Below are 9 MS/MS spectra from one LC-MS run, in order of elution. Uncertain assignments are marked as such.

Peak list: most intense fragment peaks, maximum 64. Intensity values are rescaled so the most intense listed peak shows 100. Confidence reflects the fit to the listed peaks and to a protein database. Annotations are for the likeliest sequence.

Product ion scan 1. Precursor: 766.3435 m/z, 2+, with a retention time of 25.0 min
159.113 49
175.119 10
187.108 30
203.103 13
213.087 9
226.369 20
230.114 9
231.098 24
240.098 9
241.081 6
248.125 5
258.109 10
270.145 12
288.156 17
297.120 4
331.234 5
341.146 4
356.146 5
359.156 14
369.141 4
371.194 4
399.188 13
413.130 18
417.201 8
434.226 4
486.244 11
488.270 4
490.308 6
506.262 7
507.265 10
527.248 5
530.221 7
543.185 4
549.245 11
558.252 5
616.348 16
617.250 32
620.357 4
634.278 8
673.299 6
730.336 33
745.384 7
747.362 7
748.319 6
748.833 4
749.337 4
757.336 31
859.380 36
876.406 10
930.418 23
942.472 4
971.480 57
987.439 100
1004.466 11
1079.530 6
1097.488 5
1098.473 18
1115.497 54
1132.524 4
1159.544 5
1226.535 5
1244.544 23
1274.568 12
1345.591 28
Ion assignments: none
Assignment: no reliable match

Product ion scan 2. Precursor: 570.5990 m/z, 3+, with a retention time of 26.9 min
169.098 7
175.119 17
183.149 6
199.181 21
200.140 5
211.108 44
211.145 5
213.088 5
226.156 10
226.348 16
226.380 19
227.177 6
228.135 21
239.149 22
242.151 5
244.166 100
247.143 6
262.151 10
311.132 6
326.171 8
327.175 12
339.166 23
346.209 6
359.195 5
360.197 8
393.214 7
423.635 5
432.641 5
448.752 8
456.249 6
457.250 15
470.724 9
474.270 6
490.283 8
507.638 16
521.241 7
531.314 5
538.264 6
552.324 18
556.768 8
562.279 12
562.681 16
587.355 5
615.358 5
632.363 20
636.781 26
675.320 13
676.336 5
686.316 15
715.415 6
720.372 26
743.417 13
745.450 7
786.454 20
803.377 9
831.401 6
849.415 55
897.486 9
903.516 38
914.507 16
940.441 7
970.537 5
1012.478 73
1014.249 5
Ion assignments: 175.119 = y1 +R, 262.151 = y2 +S, 538.264 = y4 +FE, 675.320 = y5 +H, 803.377 = y6 +Q, 940.441 = y7 +H, 470.724 = y7²⁺, 556.768 = y9²⁺ +AT, 636.781 = y10²⁺ +C[Carbamidomethyl], 686.316 = y11²⁺ +V, 228.135 = b2 +LN, 339.166 = b3 +Q[Ammonia-loss], 211.108 = b2-NH3, 200.140 = a2
Assignment: LNQ[Ammonia-loss]VC[Carbamidomethyl]ATHQHFESR (toss-up, 55%) or LN[Ammonia-loss]QVC[Carbamidomethyl]ATHQHFESR (long shot, 15%)
The peaks do not settle the modification site.

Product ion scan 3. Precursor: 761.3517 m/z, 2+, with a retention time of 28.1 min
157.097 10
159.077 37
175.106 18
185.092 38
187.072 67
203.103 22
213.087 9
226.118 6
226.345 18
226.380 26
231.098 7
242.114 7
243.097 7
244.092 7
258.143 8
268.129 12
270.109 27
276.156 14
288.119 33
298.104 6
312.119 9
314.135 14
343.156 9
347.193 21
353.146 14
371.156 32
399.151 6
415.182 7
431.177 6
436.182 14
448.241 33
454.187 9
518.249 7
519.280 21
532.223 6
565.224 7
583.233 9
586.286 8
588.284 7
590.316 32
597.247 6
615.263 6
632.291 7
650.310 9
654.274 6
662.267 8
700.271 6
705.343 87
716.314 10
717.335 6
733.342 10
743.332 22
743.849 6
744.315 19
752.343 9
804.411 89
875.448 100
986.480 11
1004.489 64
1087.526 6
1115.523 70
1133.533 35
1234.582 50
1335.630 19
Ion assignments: 276.156 = y2 +EK, 347.193 = y3 +A, 448.241 = y4 +T, 519.280 = y5 +A, 590.316 = y6 +A, 705.343 = y7 +D, 804.411 = y8 +V, 875.448 = y9 +A, 1004.489 = y10 +E, 1133.533 = y11 +T[Formyl], 1234.582 = y12 +T, 1335.630 = y13 +T, 187.072 = b2 +GE, 288.119 = b3 +T, 258.143 = y2-H2O, 986.480 = y10-H2O, 1115.523 = y11-H2O, 270.109 = b3-H2O, 371.156 = b4-H2O, 159.077 = a2, 752.343 = parent-H2O²⁺, 175.106 = int TT-CO, 185.092 = int TT-H2O, 203.103 = int TT, 213.087 = int ET-H2O, 231.098 = int ET, 415.182 = int EAVD, 431.177 = int TT[Formyl]EA
Assignment: GETTT[Formyl]EAVDAATAEK (very likely, 85%)

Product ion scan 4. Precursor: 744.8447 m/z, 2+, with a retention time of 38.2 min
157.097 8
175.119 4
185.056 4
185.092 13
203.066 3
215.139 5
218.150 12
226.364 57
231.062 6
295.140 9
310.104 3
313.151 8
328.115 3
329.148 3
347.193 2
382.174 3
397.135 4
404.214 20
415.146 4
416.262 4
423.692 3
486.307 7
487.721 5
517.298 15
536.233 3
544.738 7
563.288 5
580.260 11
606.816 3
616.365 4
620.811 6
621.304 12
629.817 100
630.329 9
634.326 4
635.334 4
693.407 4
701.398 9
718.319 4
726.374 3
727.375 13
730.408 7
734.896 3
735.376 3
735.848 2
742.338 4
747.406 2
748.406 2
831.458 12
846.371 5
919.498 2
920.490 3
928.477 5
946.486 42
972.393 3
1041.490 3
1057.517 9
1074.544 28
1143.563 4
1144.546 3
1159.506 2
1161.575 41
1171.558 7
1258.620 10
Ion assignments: 218.150 = y2 +AK, 347.193 = y3 +E, 404.214 = y4 +G, 517.298 = y5 +L, 616.365 = y6 +V, 730.408 = y7 +N, 831.458 = y8 +T, 946.486 = y9 +S[Formyl], 1074.544 = y10 +Q, 1161.575 = y11 +S, 1258.620 = y12 +P, 629.817 = y12²⁺, 231.062 = b2 +DD, 328.115 = b3 +P, 415.146 = b4 +S, 972.393 = b9, 928.477 = y9-H2O, 1057.517 = y10-NH3, 1143.563 = y11-H2O, 1144.546 = y11-NH3, 620.811 = y12-H2O²⁺, 621.304 = y12-NH3²⁺, 310.104 = b3-H2O, 397.135 = b4-H2O, 203.066 = a2, 157.097 = int PS-CO, 185.092 = int PS, 295.140 = int PSQ-H2O, 313.151 = int PSQ
Assignment: DDPSQS[Formyl]TNVLGEAK (very likely, 90%)

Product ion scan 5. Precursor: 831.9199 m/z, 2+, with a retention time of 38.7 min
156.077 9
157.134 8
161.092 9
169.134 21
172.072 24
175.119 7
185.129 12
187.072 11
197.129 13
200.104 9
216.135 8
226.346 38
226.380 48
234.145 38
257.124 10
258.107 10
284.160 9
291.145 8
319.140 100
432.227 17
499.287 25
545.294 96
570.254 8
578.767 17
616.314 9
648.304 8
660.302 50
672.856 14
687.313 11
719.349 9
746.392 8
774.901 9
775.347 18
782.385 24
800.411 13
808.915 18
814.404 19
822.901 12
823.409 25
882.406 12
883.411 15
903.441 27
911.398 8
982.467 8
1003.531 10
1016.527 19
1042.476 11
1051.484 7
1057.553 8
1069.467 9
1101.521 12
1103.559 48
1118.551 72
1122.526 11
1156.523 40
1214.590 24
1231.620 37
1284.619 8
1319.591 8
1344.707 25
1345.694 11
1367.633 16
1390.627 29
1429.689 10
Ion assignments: 234.145 = y2 +SK, 545.294 = y5 +PS[Formyl]V, 775.347 = y7 +DD, 903.441 = y8 +K, 1016.527 = y9 +L, 1103.559 = y10 +S, 1231.620 = y11 +Q, 616.314 = y11²⁺, 1344.707 = y12 +I, 672.856 = y12²⁺, 746.392 = y13²⁺ +F, 774.901 = y14²⁺ +G, 172.072 = b2 +NG, 319.140 = b3 +F, 432.227 = b4 +I, 1003.531 = b9, 1118.551 = b10 +D, 1429.689 = b13 +PS[Formyl]V, 216.135 = y2-H2O, 1214.590 = y11-NH3, 1101.521 = b10-NH3, 291.145 = a3, 823.409 = parent-NH3²⁺
Assignment: NGFIQSLKDDPS[Formyl]VSK (very likely, 85%)

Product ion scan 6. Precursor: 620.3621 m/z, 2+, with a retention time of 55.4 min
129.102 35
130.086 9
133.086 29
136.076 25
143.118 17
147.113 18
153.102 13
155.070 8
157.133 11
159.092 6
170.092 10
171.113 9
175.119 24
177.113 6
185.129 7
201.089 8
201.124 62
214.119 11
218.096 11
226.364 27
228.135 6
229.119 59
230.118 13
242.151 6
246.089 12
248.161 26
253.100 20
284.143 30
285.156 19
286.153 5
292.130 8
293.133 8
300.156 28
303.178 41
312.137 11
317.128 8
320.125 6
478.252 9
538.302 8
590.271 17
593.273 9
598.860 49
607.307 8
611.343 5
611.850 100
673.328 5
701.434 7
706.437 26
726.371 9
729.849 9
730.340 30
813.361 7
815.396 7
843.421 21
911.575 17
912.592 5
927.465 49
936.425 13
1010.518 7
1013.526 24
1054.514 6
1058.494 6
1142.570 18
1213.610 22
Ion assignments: none
Assignment: no peptide assigned

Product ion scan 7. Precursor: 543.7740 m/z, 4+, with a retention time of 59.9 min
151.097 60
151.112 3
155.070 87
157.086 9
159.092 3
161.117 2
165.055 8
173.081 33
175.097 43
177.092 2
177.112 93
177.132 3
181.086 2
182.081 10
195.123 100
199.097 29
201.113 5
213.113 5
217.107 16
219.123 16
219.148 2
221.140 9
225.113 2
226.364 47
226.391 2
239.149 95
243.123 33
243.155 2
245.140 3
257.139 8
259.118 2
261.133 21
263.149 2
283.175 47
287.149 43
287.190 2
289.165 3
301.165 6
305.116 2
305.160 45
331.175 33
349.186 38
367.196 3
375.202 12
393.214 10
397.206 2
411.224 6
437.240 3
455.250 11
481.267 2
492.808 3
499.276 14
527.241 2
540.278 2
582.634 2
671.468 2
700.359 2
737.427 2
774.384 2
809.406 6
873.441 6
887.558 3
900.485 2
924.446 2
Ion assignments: 182.081 = y1 +Y, 540.278 = b5, 700.359 = b12²⁺, 809.406 = b14²⁺ +FA, 873.441 = b15²⁺ +Q, 582.634 = b15³⁺
Assignment: QRPSAEELLTHHFAQLMY with an M+1 precursor (long shot, 30%)

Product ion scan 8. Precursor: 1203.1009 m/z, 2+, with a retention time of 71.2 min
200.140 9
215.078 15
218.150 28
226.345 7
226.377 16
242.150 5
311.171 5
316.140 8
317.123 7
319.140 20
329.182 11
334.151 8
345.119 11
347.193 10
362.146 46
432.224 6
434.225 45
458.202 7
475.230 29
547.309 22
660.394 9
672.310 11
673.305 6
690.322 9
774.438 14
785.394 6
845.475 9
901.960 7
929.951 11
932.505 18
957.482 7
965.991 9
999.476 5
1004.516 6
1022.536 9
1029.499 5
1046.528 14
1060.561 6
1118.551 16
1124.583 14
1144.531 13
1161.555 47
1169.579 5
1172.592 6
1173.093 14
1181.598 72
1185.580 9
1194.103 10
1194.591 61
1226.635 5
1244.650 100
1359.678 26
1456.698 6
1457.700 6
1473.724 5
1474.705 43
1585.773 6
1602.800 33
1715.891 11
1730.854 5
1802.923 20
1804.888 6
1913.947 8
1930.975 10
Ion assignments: none
Assignment: unidentified

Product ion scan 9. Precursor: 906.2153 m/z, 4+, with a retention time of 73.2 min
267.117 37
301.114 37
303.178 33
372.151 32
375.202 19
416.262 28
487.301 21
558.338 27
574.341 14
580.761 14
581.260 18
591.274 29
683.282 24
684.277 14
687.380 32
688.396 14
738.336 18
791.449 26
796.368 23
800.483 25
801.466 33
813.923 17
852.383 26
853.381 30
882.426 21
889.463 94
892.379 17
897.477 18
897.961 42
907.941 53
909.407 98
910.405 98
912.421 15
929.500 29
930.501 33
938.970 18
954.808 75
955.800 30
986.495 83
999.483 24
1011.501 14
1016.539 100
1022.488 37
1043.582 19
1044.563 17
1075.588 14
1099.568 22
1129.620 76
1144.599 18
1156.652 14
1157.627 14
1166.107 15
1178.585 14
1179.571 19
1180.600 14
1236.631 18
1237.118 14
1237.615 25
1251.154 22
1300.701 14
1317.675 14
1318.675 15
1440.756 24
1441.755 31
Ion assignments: 375.202 = y3 +AER, 591.274 = y5 +TD, 738.336 = y6 +F, 852.383 = y7 +N, 909.407 = y8 +G, 1022.488 = y9 +I, 1178.585 = y11 +GV, 1317.675 = b12, 1166.107 = b22²⁺, 1251.154 = b24²⁺ +IG, 1300.701 = b25²⁺ +V, 892.379 = y8-NH3, 986.495 = y19-H2O²⁺, 910.405 = y8 13C, 1318.675 = b12 13C
Assignment: ANLEAFTVDKDITLTN[Deamidated]DKPATAIGVIGNFTDAER (toss-up, 45%) or ANLEAFTVDKDITLTNDKPATAIGVIGNFTDAER with an M+1 precursor (long shot, 20%) or AN[Deamidated]LEAFTVDKDITLTNDKPATAIGVIGNFTDAER (long shot, 15%)

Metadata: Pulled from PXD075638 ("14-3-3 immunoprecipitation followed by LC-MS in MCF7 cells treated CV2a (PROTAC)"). The sample material stems from Homo sapiens. Pan-14-3-3 antibody immunoprecipitation from 1 mg lysate on protein A/G magnetic beads, on-bead trypsin digestion, C18 desalting; nanoLC C18 50 cm, 68 min gradient, Orbitrap Exploris 480, DDA HCD positive mode. Digestion enzyme: trypsin. Fragmentation was carried out by HCD, with Orbitrap Exploris 480 as the instrument.